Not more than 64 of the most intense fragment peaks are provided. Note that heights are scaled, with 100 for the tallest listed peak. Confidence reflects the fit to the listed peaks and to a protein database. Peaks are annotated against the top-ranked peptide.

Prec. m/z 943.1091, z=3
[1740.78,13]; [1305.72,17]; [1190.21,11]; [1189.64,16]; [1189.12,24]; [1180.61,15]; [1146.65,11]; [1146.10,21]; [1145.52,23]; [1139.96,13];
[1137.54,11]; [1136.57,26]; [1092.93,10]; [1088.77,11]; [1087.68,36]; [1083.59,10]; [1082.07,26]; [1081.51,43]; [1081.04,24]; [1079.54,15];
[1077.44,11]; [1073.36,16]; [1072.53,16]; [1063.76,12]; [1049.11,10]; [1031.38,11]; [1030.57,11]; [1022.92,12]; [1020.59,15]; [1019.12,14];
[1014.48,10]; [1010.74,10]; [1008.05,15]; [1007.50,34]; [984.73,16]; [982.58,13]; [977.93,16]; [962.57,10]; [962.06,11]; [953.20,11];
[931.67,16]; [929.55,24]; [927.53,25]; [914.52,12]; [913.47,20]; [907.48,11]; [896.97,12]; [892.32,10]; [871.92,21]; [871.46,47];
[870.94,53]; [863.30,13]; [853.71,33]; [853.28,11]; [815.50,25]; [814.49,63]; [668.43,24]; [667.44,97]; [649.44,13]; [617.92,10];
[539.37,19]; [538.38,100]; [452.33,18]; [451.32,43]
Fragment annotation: 451.32: y1; 538.38: y2; 539.37: y2 isotope; 617.92: y7^2+; 649.44: y3-H2O; 667.44: y3; 668.43: y3 isotope; 814.49: y4; 815.50: y4 isotope; 870.94: b13^2+; 927.53: y5; 929.55: b6; 1007.50: b15^2+; 1030.57: b7; 1081.04: b16^2+; 1087.68: y6; 1088.77: y6 isotope; 1136.57: b17-H2O^2+; 1145.52: b8 or b17^2+; 1305.72: b9; 1740.78: b13
Rank 1: (tmtpro)-M(ox)FGSSVTDC(cam)SSNFC(cam)LFESK(tmtpro)
Confidence: 99%
Molecular formula: C109[13C]14H189N25[15N]4O40S3
Calculated monoisotopic mass: 2826.3160 Da
Precursor error: -3.7 ppm
Backbone bonds with an ion: 10 of 18
Precursor neutral mass: 2826.305 Da
Residues the ladder does not order: M1-V6, D8-C9, S10-N12

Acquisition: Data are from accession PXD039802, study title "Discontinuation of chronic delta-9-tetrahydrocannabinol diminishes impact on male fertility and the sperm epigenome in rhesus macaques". The sample under study is from Macaca mulatta. Recorded for this sample: run type: fraction series; material: seminal fluid; mixed conditions: pre-THC, moderate THC, heavy THC and post-discontinuation samples plus pooled reference. Proteins were digested with trypsin. MS instrument: Orbitrap Fusion. MS2 resolution: low (0.5 m/z tolerance).